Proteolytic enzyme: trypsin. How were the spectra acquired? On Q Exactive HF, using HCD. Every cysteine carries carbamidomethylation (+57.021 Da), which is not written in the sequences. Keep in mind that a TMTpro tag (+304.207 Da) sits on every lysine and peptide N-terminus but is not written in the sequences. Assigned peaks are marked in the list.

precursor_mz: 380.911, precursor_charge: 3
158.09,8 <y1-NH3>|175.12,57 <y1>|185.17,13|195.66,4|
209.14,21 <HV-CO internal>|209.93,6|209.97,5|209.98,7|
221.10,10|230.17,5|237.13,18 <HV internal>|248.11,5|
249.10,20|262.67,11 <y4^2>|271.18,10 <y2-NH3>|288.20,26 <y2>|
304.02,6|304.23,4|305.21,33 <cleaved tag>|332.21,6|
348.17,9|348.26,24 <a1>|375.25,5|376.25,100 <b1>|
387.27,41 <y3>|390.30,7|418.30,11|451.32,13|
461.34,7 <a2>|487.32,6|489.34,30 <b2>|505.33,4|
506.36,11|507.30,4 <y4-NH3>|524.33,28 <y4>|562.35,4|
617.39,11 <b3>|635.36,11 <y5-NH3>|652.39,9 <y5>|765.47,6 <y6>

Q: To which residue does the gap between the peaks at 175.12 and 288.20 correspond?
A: The peaks are 113.08 apart, matching leucine or isoleucine (L/I) with residue mass 113.08.

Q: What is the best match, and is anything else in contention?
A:
  ALQHVIR (prob. 0.99)

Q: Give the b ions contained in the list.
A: b1, b2 and b3.

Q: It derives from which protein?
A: Pipecolic acid and sarcosine oxidase (Pipox, F7EUG0), residues 187 to 193.